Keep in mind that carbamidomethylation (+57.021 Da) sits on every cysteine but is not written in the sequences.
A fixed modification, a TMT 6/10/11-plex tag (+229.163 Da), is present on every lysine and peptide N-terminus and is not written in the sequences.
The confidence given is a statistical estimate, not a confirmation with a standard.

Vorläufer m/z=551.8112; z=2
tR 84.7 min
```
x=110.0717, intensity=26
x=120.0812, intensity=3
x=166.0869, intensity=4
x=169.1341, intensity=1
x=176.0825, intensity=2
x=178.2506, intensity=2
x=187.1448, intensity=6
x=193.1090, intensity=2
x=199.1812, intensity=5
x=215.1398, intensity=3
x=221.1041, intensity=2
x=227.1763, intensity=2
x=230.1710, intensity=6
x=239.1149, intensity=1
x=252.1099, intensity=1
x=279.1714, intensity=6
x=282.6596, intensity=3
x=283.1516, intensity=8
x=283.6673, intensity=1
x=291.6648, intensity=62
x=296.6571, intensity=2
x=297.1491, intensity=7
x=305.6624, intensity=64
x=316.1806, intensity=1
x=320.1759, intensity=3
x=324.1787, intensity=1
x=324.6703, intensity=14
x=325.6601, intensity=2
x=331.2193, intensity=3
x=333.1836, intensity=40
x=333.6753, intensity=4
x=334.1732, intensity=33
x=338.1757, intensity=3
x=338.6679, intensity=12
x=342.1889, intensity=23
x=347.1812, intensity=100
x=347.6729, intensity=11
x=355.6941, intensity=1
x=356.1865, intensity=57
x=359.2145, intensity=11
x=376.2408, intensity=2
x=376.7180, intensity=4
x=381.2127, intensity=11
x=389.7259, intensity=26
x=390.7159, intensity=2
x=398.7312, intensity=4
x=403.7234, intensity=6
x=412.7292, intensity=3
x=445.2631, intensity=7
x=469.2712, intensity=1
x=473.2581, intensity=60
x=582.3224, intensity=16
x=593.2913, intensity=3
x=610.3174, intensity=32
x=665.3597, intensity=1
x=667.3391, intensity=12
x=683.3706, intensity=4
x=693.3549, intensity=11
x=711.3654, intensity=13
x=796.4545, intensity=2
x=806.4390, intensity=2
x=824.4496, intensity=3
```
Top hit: ENHTILF
Confidence in the match: good
Could also be: none found
PTMs: only the fixed ones | Chemical formula: C48[13C]4H80N11[15N]O14 | Theoretical neutral mass: 1101.6021 Da | Precursor error: +5.2 ppm | Explained intensity: 54% | Bond coverage: 6 of 6 | Observed mass: 1101.608 Da | Peptide ends: one end was not made by the enzyme
Peaks accounted for: 347.1812 b4-H2O++, 473.2581 b2, 356.1865 b4++, 610.3174 b3, 110.0717 Imm-H, 582.3224 a3, 711.3654 b4, 359.2145 b1, 347.6729 b4-NH3++, 693.3549 b4-H2O, 445.2631 a2, 403.7234 b5-H2O++, 187.1448 int. TI-CO, 230.1710 cleaved tag, 279.1714 y2, 199.1812 int. IL-CO, 683.3706 a4, 166.0869 y1, 412.7292 b5++, 215.1398 int. TI, 120.0812 Imm-F, 593.2913 b3-NH3, 331.2193 a1, 824.4496 b5, 221.1041 int. HT-H2O, 796.4545 a5, 806.4390 b5-H2O, 227.1763 int. IL, 239.1149 int. HT, 469.2712 b6++, 252.1099 int. NH

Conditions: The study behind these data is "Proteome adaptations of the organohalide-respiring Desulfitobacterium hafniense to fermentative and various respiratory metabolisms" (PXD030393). The analysed material came from Desulfitobacterium hafniense DCB-2. Sample details: strain: DCB-2; material: cells; extract: OFF-Gel peptide fraction; fraction: 04. Proteins were subjected to digestion with trypsin. Instrument: Orbitrap Fusion Lumos, HCD.